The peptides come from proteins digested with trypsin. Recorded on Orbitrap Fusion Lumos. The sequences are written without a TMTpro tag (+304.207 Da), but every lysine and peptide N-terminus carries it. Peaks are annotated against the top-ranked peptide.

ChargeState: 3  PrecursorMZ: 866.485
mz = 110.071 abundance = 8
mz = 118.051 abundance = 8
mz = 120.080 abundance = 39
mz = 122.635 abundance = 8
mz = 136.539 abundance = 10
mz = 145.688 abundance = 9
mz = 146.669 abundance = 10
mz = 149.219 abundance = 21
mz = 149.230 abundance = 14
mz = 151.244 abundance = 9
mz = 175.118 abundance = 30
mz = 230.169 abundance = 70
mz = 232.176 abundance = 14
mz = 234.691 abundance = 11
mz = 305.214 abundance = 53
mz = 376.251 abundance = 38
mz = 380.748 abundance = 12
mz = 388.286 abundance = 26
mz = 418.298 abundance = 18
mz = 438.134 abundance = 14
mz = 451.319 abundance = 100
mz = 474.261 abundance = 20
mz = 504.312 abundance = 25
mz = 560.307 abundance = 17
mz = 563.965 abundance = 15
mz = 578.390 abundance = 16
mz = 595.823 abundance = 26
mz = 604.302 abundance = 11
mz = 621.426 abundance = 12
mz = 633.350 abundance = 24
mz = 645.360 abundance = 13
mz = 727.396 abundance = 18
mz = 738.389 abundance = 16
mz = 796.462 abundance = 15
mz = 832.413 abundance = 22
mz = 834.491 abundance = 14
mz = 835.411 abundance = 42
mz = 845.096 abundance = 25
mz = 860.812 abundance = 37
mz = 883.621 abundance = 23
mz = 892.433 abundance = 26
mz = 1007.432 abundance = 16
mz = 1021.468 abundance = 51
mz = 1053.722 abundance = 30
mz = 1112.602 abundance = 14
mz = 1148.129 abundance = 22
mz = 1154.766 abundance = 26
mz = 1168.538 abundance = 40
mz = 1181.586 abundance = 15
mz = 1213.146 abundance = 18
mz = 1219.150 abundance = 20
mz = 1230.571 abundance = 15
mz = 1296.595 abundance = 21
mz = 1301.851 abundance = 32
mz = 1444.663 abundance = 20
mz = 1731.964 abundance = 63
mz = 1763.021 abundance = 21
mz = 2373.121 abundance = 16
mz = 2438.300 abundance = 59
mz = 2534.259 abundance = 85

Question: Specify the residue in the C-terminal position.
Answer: K = lysine.

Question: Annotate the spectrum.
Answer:
y1+ +K 451.319
y2+ +K 883.621
y4+ +GI 1053.722
y5+ +T 1154.766
y6+ +F 1301.851
y10+ 1763.021
b1+ +A 376.251
b3+ +GA 504.312
b4+ +E 633.350
b6+ +SD 835.411
b7+ +G 892.433
b8+ +Q(+0.98) 1021.468
b9+ +F 1168.538
b10+ +Q 1296.595
precursor-NH3+++ 860.812
Imm-F 120.080
whole tag 305.214

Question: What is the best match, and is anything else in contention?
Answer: AGAESDGQ(+0.98)FQFTGIKK
Estimated probability: 99%
Close rivals: none close

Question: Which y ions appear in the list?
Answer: y1, y2, y4, y5, y6 and y10.

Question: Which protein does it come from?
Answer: ATP synthase F(0) complex subunit k, mitochondrial (Atp5mk, Q78IK2), residues 2 to 17.

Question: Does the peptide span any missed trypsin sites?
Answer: 1, namely after K15.

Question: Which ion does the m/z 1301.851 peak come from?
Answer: m/z 1301.851 is identified as y6+, representing the last 6 residues (FTGIKK), charge 1+.